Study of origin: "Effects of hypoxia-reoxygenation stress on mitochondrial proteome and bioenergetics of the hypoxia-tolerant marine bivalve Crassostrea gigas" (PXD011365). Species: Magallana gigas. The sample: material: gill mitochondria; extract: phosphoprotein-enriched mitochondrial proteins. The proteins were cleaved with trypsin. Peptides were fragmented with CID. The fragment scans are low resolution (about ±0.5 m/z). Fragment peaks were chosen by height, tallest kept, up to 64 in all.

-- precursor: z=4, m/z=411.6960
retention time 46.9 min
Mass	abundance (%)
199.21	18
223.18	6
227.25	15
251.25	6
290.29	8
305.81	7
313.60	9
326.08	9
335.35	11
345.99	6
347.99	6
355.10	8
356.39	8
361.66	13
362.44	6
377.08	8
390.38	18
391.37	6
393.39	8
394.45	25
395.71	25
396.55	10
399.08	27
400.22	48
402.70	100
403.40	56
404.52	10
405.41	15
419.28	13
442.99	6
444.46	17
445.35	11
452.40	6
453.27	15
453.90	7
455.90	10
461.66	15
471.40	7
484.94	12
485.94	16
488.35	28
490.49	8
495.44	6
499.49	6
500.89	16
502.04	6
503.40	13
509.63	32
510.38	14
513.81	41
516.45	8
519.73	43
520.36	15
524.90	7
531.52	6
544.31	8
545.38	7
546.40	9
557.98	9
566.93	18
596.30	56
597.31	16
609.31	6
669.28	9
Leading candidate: SC[Propionamide]HLNLVHSYEDR (favoured, 70%)
Peak identities:
290.29,y2
419.28,y3
669.28,y5
335.35,y5(2+)
453.27,y7(2+)
509.63,y8(2+)
566.93,y9(2+)
519.73,y12(3+)
399.08,b3
313.60,b5(2+)
488.35,b8(2+)
609.31,b5-NH3
403.40,y6(2+) or b10-H2O(3+)